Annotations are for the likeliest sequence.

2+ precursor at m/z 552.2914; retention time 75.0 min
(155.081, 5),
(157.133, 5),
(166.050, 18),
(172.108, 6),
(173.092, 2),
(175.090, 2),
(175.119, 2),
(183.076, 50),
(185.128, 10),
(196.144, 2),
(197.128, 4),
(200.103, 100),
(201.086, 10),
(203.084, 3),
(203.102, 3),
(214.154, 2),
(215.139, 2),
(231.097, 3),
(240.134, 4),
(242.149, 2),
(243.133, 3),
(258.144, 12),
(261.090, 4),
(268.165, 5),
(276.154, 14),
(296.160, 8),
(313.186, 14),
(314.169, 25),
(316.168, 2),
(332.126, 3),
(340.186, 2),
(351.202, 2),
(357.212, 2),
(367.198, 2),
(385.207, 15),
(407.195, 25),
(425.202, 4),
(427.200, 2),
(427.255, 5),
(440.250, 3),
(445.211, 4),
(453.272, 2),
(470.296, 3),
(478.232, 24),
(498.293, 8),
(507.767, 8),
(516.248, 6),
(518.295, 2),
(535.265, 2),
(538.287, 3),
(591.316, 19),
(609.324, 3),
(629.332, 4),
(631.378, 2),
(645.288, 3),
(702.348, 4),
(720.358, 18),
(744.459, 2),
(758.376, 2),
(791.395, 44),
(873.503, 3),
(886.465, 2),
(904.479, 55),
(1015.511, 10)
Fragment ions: int. LA-CO = 157.133, a2+ = 172.108, int. AE-CO = 173.092, int. AM-CO = 175.090, b2-NH3+ = 183.076, int. LA = 185.128, b2+ = 200.103, int. AE = 201.086, int. AM = 203.084, int. QL-CO = 214.154, int. EL-CO = 215.139, int. QL = 242.149, int. EL = 243.133, y2-H2O+ = 258.144, int. ME = 261.090, y2+ = 276.154, y5++ = 296.160, b3+ = 313.186, int. LAE = 314.169, int. LAM = 316.168, int. AME = 332.126, b4-NH3+ = 367.198, int. AELA = 385.207, y3+ = 407.195, int. LAEL = 427.255, int. ELAM = 445.211, y4+ = 478.232, y9-H2O++ = 507.767, y5+ = 591.316, b6-NH3+ = 609.324, y6-H2O+ = 702.348, y6+ = 720.358, y7+ = 791.395, y8-H2O+ = 886.465, y8+ = 904.479, y9-NH3+ = 1015.511
Matches: {"AQLAELAMEK": 0.99}
Formula: C47H82N12O16S
Theoretical neutral mass: 1102.5692 Da
Matched intensity: 84%
Bonds covered: 7 of 9
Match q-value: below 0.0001
Source protein: CBS domain protein (SPO2201, Q5LRC8)
Protein positions: 125-134
Taxon: Ruegeria pomeroyi
Order not fixed by the main ion series: A1-Q2, E9-K10

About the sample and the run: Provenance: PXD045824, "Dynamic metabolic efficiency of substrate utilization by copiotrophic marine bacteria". Species in the dataset: Alteromonas macleodii and Ruegeria pomeroyi DSS-3. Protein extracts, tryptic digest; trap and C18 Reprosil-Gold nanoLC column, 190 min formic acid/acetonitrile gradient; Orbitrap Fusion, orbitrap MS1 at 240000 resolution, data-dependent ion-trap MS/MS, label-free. Recorded for this sample: strain: DSS-3; material: cells; medium: acetate. For digestion, trypsin was used. Instrument = Orbitrap Fusion.